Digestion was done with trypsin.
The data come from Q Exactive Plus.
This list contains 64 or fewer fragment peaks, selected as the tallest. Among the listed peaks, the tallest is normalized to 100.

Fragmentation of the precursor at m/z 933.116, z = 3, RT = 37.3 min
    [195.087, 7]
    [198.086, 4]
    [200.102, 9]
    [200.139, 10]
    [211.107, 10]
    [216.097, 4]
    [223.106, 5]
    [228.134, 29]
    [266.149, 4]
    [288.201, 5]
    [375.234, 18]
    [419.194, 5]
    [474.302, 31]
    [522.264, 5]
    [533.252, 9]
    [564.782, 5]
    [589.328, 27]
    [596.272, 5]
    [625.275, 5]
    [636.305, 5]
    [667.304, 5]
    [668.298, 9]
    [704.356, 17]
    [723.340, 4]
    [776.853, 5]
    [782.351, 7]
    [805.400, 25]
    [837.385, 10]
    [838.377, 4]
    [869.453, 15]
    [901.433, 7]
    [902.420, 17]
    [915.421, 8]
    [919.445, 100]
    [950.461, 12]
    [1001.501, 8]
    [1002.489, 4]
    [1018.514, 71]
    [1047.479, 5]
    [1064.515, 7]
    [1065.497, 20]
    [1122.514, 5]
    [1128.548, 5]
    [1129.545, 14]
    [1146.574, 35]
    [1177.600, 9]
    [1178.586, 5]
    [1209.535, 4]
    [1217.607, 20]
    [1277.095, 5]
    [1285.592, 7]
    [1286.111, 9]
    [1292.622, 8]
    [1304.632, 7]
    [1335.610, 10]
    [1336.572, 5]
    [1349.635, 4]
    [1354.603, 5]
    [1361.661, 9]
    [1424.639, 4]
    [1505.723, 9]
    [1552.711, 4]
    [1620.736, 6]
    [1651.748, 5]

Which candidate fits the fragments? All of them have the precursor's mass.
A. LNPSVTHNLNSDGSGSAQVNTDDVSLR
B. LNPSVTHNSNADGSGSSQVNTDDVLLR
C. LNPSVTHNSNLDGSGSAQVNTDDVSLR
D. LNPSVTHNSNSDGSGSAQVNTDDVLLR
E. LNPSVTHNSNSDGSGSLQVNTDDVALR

C, i.e. LNPSVTHNSNLDGSGSAQVNTDDVSLR.

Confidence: 99%
Labelled peaks:
ion	m/z
y8	919.445
y9	1018.514
y10	1146.574
y4	474.302
b2	228.134
y5	589.328
y7	805.400
y11	1217.607
y3	375.234
y8-NH3	902.420
y6	704.356
y10-NH3	1129.545
b9	950.461
b2-NH3	211.107
a2	200.139
y13	1361.661
internal-AQ	200.102
y15	1505.723
b11	1177.600
y9-NH3	1001.501
b12	1292.622
y18-H2O++	915.421
b16-NH3++	782.351
y12	1304.632
b10	1064.515
y8-H2O	901.433
y25++	1285.592
y16	1620.736
y25-NH3++	1277.095
b21++	1047.479
internal-PSVTHN	636.305
internal-PSVTH	522.264
y10-H2O	1128.548
y2	288.201
b17	1651.748
y10-H2O++	564.782
internal-NT-H2O	198.086
b13	1349.635
internal-NT	216.097